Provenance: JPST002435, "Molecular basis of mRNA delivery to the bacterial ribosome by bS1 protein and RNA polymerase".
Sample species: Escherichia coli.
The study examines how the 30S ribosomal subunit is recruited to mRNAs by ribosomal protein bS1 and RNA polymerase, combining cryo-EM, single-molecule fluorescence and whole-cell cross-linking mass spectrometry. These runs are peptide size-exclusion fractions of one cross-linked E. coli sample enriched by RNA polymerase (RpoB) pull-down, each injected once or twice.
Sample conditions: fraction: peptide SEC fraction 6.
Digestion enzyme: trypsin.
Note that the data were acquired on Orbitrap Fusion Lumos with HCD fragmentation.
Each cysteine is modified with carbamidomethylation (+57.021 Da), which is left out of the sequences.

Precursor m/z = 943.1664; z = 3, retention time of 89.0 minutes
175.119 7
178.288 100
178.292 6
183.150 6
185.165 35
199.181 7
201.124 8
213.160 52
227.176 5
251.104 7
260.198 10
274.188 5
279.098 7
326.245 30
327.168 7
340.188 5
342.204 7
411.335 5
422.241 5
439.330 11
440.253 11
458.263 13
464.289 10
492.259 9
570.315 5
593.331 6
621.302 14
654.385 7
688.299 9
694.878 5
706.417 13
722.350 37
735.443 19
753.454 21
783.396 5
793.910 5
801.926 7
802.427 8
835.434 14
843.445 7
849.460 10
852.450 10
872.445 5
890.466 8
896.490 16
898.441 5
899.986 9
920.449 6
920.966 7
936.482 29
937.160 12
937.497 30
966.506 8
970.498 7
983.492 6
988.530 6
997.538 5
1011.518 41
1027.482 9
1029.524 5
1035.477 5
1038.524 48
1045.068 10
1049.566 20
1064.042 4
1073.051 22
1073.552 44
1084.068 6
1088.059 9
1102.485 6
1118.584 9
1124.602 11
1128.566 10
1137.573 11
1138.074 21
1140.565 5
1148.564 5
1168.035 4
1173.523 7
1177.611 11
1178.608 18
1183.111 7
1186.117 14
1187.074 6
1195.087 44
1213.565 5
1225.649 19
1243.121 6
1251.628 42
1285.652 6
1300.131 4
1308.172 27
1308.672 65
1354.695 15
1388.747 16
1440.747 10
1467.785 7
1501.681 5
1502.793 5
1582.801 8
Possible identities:
* VLLLDEPTNHLDIETIDW(+3.99)LEGFLK - 90%
PTMs: oxidation to kynurenine on W18; Formula: C130H203N29O41; Calculated mass: 2826.4691 Da; Precursor mass error: +2.9 ppm; Intensity explained: 50%; Cleavages seen: 16 of 23; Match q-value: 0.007; Species: Escherichia coli; Order not shown by the fragments: V1-L2, P7-L11, G21-F22, L23-K24
Ion assignments: 185.165 -> a2 | 213.160 -> b2 | 260.198 -> y2 | 326.245 -> b3 | 342.204 -> internal-LLD | 411.335 -> a4 | 439.330 -> b4 | 464.289 -> y4 | 593.331 -> y5 | 706.417 -> y6 | 783.396 -> y13-NH3++ | 801.926 -> b14++ | 802.427 -> b14++ isotope | 843.445 -> b15-H2O++ | 852.450 -> b15++ | 872.445 -> y22+++ | 896.490 -> y7 | 899.986 -> b16-H2O++ | 937.160 -> precursor-H2O+++ | 937.497 -> precursor-NH3+++ | 966.506 -> b17++ | 1011.518 -> y8 | 1064.042 -> y18-H2O++ | 1073.051 -> y18++ | 1073.552 -> y18++ isotope | 1124.602 -> y9 | 1128.566 -> y19-H2O++ | 1137.573 -> y19++ | 1138.074 -> y19++ isotope | 1195.087 -> y20++ | 1225.649 -> y10 | 1243.121 -> y21-NH3++ | 1251.628 -> y21++ | 1308.172 -> y22++ | 1308.672 -> y22++ isotope | 1354.695 -> y11 | 1467.785 -> y12 | 1582.801 -> y13